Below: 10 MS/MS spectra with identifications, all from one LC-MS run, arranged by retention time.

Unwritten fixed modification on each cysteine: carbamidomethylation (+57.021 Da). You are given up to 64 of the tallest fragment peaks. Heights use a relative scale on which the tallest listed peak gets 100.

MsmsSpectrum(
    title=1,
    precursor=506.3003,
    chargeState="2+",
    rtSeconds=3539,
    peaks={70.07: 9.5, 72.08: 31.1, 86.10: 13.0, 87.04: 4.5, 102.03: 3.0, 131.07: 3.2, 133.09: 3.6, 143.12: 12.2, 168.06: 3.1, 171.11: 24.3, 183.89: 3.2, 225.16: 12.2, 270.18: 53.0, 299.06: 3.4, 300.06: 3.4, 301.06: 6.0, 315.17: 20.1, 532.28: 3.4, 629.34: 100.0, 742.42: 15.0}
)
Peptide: GLVIPAQGTR
Estimated confidence: 90%
Mass error: -1.2 ppm
Interpreted peaks:
629.34  y(6)
270.18  b(3)
72.08  imm(V)
171.11  b(2)
315.17  y(6)^2+
742.42  y(7)
86.10  imm(L/I)
143.12  a(2)
70.07  imm(P)
532.28  y(5)

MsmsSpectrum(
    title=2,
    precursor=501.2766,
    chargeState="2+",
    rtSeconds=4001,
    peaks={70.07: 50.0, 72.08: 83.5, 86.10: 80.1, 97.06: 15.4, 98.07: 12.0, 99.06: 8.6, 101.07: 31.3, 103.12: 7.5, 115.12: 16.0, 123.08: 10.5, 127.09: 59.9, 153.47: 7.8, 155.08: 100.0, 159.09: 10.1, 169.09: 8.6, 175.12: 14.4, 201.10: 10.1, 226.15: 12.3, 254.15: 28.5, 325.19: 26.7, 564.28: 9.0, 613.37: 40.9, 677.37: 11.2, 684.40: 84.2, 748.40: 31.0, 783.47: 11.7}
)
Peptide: GPVAIELM[Oxidation]R
Estimated confidence: 99%
Mass error: +1.1 ppm
From protein: FAD-binding PCMH-type domain-containing protein (CHLRE_08g370550v5, A0A2K3DH85)
Location: 567-575
Interpreted peaks:
155.08  b(2)
684.40  y(6)-64
72.08  imm(V)
86.10  imm(L/I)
127.09  a(2)
70.07  imm(P)
613.37  y(5)-64
748.40  y(6)
254.15  b(3)
325.19  b(4)
175.12  y(1)
226.15  a(3)
783.47  y(7)-64
677.37  y(5)
564.28  y(4)

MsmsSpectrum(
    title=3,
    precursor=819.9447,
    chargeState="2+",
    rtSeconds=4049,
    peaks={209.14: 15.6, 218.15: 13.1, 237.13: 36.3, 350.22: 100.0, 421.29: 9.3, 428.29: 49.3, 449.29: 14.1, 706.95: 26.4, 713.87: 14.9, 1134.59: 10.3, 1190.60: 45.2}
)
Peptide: IVHVGPSDAATYPIAK
Estimated confidence: 90%
Mass error: -1.7 ppm
From protein: asparagine--tRNA ligase (CHLRE_03g193800v5, A0A2K3DYJ4)
Location: 54-69
Interpreted peaks:
350.22  b(3)
428.29  y(4)
1190.60  y(12)
237.13  int(VH)
209.14  int(VH-28)
713.87  y(14)^2+
449.29  b(4)
218.15  y(2)
421.29  a(4)

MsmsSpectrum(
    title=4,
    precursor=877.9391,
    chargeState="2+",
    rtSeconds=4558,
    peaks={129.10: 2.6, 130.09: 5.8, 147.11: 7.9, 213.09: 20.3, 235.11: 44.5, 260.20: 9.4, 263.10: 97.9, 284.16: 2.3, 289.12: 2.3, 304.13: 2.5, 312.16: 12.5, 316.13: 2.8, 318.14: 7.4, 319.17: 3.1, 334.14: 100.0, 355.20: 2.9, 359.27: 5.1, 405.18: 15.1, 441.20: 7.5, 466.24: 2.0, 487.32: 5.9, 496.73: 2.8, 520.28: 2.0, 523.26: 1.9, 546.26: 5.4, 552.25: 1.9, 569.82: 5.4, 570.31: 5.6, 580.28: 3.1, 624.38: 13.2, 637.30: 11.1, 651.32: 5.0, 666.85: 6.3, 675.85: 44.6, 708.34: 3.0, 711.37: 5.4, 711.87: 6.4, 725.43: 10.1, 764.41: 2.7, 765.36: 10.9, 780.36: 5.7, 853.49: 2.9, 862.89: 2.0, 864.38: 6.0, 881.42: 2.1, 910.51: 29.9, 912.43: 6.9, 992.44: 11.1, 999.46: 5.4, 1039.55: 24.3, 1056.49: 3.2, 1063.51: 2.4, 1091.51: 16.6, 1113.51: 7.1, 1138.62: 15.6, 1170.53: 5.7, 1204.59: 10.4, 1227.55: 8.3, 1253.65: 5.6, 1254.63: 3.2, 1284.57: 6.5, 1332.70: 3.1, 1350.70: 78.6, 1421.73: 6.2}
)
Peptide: DFAAPDVEGQTHQVLK
Estimated confidence: 99%
Mass error: +0.1 ppm
From protein: Uncharacterized protein (CHLRE_16g669650v5, A0A2K3CUA7)
Location: 83-98
Interpreted peaks:
334.14  b(3)
263.10  b(2)
1350.70  y(12)
675.85  y(12)^2+
235.11  a(2)
910.51  y(8)
1039.55  y(9)
213.09  int(PD)
1138.62  y(10)
405.18  b(4)
624.38  y(5)
312.16  int(PDV)
725.43  y(6)
260.20  y(2)
147.11  y(1)
441.20  int(PDVE)
711.87  y(13)^2+ 13C
666.85  y(12)-18^2+
1421.73  y(13)
487.32  y(4)
130.09  y(1)-17
1253.65  y(11)
570.31  y(10)^2+ 13C
569.82  y(10)^2+
711.37  y(13)^2+
359.27  y(3)
1332.70  y(12)-18
853.49  y(7)
316.13  b(3)-18
129.10  y(1)-18
520.28  y(9)^2+
466.24  int(THQV)

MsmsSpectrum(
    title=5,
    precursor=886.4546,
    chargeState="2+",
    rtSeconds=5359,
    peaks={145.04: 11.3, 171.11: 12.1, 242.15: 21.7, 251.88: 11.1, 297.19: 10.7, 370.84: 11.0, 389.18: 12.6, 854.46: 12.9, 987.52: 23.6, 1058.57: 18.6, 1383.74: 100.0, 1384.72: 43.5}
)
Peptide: LGAM[Oxidation]PDIASLQQQVER
Estimated confidence: 90%
Mass error: +0.7 ppm
From protein: Uncharacterized protein (CHLRE_17g720450v5, A0A2K3CQA7)
Location: 109-124
Interpreted peaks:
1383.74  y(12)
987.52  y(8)
242.15  b(3)
1058.57  y(9)
389.18  b(4)
171.11  b(2)

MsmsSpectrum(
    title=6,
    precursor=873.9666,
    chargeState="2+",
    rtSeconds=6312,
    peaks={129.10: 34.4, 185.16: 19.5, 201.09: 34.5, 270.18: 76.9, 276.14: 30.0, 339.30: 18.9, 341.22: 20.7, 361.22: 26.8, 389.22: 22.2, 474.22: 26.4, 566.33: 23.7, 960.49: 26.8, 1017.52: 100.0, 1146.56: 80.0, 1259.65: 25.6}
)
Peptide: LVGAFLEGGSGEEAAVLK
Estimated confidence: 90%
Mass error: -0.8 ppm
From protein: monodehydroascorbate reductase (NADH) (CHLRE_17g712100v5, A0A2K3CPN0)
Location: 398-415
Interpreted peaks:
1017.52  y(11)
1146.56  y(12)
270.18  b(3)
201.09  int(EA)
129.10  y(1)-18
276.14  int(GAF)
960.49  y(10)
1259.65  y(13)
389.22  int(GAFL)
341.22  b(4)
185.16  a(2)

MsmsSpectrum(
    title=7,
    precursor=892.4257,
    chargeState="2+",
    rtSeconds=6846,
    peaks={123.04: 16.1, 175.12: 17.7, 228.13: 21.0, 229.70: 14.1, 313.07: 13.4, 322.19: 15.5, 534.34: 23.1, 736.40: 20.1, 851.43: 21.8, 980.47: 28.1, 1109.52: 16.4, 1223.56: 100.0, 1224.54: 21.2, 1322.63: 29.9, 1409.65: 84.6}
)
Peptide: GLGFSVNEEDSDLVFR
Estimated confidence: 99%
Mass error: -3.1 ppm
From protein: Transcriptional regulatory protein (CHLRE_02g097550v5, A0A2K3E242)
Location: 241-256
Interpreted peaks:
1223.56  y(10)
1409.65  y(12)
1322.63  y(11)
980.47  y(8)
534.34  y(4)
851.43  y(7)
228.13  b(3)
736.40  y(6)
175.12  y(1)
1109.52  y(9)
322.19  y(2)

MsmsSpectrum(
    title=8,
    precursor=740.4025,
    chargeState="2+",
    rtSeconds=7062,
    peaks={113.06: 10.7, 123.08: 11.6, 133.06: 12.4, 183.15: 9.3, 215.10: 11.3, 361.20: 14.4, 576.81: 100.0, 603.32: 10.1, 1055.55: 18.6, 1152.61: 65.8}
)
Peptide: VDLPGGPLQIEWR
Estimated confidence: 90%
Mass error: +1.5 ppm
From protein: diaminopimelate epimerase (CHLRE_05g237400v5, A0A2K3DT07)
Location: 288-300
Interpreted peaks:
576.81  y(10)^2+
1152.61  y(10)
1055.55  y(9)
361.20  y(2)
215.10  b(2)
603.32  y(4)

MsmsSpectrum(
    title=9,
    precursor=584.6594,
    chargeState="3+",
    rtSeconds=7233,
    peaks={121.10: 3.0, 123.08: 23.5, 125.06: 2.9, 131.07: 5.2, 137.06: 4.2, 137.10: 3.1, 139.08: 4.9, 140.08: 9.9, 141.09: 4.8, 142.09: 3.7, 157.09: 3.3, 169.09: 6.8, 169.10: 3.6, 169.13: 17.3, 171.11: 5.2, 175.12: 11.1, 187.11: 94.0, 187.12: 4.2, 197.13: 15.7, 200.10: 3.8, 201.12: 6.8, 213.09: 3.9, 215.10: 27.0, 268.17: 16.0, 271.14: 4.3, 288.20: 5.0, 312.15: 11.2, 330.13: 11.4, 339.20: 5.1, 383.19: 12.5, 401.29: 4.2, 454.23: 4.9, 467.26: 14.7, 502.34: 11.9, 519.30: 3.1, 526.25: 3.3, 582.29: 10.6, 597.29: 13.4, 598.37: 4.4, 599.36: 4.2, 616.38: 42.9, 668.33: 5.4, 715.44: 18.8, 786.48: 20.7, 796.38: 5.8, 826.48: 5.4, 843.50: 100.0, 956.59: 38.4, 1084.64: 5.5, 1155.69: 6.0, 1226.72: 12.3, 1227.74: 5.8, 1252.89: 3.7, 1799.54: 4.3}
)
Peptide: DVDPVAAQIGAVNTLIR
Estimated confidence: 99%
Mass error: -0.8 ppm
From protein: Uncharacterized protein (CHLRE_08g380201v5, A0A2K3DHZ1)
Location: 335-351
Interpreted peaks:
843.50  y(8)
187.11  a(2)
616.38  y(5)
956.59  y(9)
215.10  b(2)
786.48  y(7)
715.44  y(6)
169.13  int(PV-28)
268.17  int(PVA)
197.13  int(PV)
467.26  int(PVAAQ)
597.29  b(6)
383.19  int(DPVA)
1226.72  y(12)
502.34  y(4)
330.13  b(3)
312.15  int(VDP)
175.12  y(1)
1155.69  y(11)
796.38  b(8)
1084.64  y(10)
668.33  b(7)
826.48  y(8)-17
171.11  int(VA)
339.20  int(PVAA)
288.20  y(2)
598.37  y(5)-18
271.14  int(AAQ)
401.29  y(3)
213.09  int(DP)
200.10  int(AQ)
526.25  b(5)

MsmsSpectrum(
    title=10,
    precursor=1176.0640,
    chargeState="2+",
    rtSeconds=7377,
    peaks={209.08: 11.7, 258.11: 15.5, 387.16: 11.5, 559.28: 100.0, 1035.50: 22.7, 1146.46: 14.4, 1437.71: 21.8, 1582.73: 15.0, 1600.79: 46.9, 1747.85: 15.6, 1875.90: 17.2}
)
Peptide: EQFAGAFYTTTVEAYIPETGR
Estimated confidence: 90%
Mass error: +0.7 ppm
From protein: proline--tRNA ligase (CHLRE_10g429100v5, A0A2K3D9Q8)
Location: 259-279
Interpreted peaks:
559.28  y(5)
1600.79  y(14)
1035.50  y(9)
1437.71  y(13)
1875.90  y(17)
1747.85  y(15)
258.11  b(2)
387.16  b(3)-18

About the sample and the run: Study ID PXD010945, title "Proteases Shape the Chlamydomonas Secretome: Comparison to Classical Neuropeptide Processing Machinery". Taxonomy: Chlamydomonas reinhardtii. The sample: material: soluble secretome of mating gametes; extract: SDS-PAGE gel slice, tryptic digest. Protease used: trypsin. Source instrument: Orbitrap Fusion.